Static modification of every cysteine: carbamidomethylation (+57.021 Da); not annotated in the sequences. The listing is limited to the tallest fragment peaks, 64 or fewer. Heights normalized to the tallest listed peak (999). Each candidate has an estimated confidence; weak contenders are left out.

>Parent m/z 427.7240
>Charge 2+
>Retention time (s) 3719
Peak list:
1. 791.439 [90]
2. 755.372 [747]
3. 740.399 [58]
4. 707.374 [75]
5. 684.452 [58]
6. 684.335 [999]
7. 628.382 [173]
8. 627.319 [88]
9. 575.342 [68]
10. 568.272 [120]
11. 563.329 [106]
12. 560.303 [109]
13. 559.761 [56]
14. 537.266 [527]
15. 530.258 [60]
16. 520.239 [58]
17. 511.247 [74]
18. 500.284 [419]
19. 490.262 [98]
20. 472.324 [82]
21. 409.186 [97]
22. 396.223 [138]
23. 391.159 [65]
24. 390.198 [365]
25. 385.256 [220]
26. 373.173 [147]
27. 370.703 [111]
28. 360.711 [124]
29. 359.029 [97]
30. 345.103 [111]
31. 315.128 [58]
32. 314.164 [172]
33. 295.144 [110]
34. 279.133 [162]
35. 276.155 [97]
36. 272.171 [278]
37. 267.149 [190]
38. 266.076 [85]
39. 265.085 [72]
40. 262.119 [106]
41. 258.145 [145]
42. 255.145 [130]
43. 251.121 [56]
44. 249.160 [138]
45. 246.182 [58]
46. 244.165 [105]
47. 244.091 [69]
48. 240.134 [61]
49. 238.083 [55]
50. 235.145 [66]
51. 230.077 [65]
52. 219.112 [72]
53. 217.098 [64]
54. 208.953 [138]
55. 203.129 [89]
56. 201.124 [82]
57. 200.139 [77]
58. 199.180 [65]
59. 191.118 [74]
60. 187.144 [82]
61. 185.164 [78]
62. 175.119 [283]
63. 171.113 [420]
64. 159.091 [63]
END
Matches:
1) VAFFNEK - very high
Monoisotopic mass: 853.4334 Da
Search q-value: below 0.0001
Residues the ladder does not order: E6-K7
Ions assigned: b2+ (171.113); y2-H2O+ (258.145); y2+ (276.155); y3-NH3+ (373.173); y3+ (390.198); int. FNE (391.159); int. FFN (409.186); y4-NH3+ (520.239); y4+ (537.266); y5+ (684.335); y6+ (755.372)

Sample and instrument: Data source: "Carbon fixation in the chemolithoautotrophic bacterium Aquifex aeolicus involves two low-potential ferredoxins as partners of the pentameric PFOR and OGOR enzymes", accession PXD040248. The sample material stems from Aquifex aeolicus. Conditions of this sample: strain: VF5; material: cells; medium: SME mineral medium with thiosulfate under H2/CO2; time: late exponential phase; extract: total protein extract (5% SDS), S-Trap digestion. enzyme=trypsin. Precursors were fragmented using HCD; instrument: Q Exactive.